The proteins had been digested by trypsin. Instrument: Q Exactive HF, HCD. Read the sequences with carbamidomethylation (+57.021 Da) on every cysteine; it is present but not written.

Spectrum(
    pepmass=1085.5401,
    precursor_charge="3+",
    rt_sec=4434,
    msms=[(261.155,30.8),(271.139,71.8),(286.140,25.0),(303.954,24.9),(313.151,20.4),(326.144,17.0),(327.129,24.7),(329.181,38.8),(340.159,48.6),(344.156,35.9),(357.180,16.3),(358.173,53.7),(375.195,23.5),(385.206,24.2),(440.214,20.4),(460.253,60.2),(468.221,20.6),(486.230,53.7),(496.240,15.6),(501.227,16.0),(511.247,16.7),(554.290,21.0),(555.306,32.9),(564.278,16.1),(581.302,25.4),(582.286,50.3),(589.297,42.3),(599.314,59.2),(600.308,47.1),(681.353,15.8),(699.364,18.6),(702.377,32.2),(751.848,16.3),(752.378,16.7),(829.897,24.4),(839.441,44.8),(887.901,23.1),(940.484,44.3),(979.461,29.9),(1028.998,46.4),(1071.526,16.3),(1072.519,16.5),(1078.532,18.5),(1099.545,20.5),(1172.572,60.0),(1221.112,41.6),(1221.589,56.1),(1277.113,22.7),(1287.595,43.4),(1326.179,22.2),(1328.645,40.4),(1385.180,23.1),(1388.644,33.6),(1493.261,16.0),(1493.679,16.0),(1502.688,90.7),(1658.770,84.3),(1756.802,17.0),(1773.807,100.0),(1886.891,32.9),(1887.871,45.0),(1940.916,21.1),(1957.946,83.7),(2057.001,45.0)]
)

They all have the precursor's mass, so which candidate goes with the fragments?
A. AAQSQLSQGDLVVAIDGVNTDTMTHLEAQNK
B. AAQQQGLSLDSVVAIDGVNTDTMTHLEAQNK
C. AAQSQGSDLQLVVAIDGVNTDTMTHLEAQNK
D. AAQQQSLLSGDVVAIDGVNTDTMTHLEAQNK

AAQSQLSQGDLVVAIDGVNTDTMTHLEAQNK (A).

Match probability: 99%
Ions assigned: y_2 +NK (261.155) | y_4 +AQ (460.253) | y_5 +E (589.297) | y_6 +L (702.377) | y_7 +H (839.441) | y_8 +T (940.484) | y_9 +M (1071.526) | y_10 +T (1172.572) | y_11 +D (1287.595) | y_12 +T (1388.644) | y_13 +N (1502.688) | y_13^2 (751.848) | y_15 +GV (1658.770) | y_15^2 (829.897) | y_16 +D (1773.807) | y_17 +I (1886.891) | y_18 +A (1957.946) | y_18^2 (979.461) | y_19 +V (2057.001) | y_19^2 (1028.998) | y_20^2 +V (1078.532) | y_23^2 +GDL (1221.112) | y_25^2 +SQ (1328.645) | y_26^2 +L (1385.180) | b_3 +AAQ (271.139) | b_4 +S (358.173) | b_5 +Q (486.230) | b_6 +L (599.314) | b_11 (1099.545) | b_25^2 (1277.113) | y_5-H2O^2 (286.140) | y_16-NH3 (1756.802) | y_18-NH3 (1940.916) | b_4-H2O (340.159) | b_5-H2O (468.221) | b_6-H2O (581.302) | b_6-NH3 (582.286) | int(QSQ-H2O) (326.144) | int(SQL) (329.181) | int(QSQ) (344.156) | int(GDLV) (385.206)